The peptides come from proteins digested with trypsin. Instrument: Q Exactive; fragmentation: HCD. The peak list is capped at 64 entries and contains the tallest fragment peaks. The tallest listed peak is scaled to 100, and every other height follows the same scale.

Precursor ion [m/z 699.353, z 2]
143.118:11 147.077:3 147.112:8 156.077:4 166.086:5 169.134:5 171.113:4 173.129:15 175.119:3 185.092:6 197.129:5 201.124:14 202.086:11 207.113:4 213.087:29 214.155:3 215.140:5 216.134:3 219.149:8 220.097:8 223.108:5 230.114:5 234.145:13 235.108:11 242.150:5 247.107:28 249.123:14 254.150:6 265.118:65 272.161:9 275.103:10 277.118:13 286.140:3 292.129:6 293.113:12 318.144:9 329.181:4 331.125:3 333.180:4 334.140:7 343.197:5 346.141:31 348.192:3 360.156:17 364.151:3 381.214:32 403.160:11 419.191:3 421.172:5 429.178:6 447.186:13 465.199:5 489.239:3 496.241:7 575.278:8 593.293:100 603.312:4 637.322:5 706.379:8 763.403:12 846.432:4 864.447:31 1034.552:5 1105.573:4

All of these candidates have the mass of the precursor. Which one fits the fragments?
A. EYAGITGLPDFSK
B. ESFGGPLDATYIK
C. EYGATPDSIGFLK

A = EYAGITGLPDFSK.

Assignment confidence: 99%
Marked peaks: 143.118 int GI-CO, 147.112 y1, 171.113 int GI, 185.092 int PD-CO, 197.129 int IT-H2O, 207.113 int YA-CO, 213.087 int PD, 215.140 int IT, 216.134 y2-H2O, 234.145 y2, 235.108 int YA, 242.150 int AGI, 254.150 int GIT-H2O, 265.118 a2, 272.161 int GIT, 275.103 b2-H2O, 292.129 int YAG, 293.113 b2, 329.181 int GITG, 343.197 int AGIT, 346.141 b3-H2O, 360.156 int PDF, 364.151 b3, 381.214 y3, 403.160 b4-H2O, 421.172 b4, 447.186 int PDFS, 496.241 y4, 575.278 y5-H2O, 593.293 y5, 706.379 y6, 763.403 y7, 846.432 y8-H2O, 864.447 y8, 1034.552 y10